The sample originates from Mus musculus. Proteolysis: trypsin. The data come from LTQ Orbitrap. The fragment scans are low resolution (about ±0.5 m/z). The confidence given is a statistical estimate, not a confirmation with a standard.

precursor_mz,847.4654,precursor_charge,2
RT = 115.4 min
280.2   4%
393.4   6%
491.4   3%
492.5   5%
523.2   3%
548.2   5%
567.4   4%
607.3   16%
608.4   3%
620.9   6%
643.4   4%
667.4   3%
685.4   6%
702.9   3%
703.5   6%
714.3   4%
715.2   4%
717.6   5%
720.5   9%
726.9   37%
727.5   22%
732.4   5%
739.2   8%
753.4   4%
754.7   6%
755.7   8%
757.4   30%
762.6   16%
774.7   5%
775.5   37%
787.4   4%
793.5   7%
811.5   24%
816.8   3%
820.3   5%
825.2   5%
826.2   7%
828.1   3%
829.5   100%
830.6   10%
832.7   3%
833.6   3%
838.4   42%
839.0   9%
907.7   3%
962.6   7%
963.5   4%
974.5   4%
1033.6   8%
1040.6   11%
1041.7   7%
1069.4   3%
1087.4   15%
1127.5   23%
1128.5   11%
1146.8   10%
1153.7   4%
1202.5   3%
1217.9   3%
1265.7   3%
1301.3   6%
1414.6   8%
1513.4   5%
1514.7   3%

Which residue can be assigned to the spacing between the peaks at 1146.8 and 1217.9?
The residue mass of alanine (A) is 71.0, which matches the gap of 71.1.

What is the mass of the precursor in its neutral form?
The value is 1692.916 Da, the product of (m/z − 1.00728) and 2.

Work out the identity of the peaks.
y(2) at 280.2 | y(3) at 393.4 | y(4) at 492.5 | b(5) at 548.2 | y(5) at 607.3 | y(5) isotope at 608.4 | b(6)-H2O at 643.4 | y(6)-NH3 at 703.5 | b(7)-H2O at 714.3 | y(6) at 720.5 | b(7) at 732.4 | y(7) at 833.6 | p-H2O^2+ at 838.4 | y(8) at 962.6 | y(8) isotope at 963.5 | b(9) at 974.5 | y(9) at 1033.6 | b(10)-H2O at 1069.4 | b(10) at 1087.4 | y(10) at 1146.8 | b(11) at 1202.5 | y(11) at 1217.9 | b(13) at 1414.6

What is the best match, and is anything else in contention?
#1 SC[Carbamidomethyl]QTALAEILDVLVR[Label:13C(6)] - 99%

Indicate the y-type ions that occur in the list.
y2, y3, y4, y5, y6, y7, y8, y9, y10 and y11.

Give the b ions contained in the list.
b5, b7, b9, b10, b11 and b13.

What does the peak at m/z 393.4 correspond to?
Identity of m/z 393.4: y(3) - the last 3 residues (LVR), charge 1+.

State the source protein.
Isoleucine--tRNA ligase, mitochondrial (Iars2, Q8BIJ6), residues 818 to 832.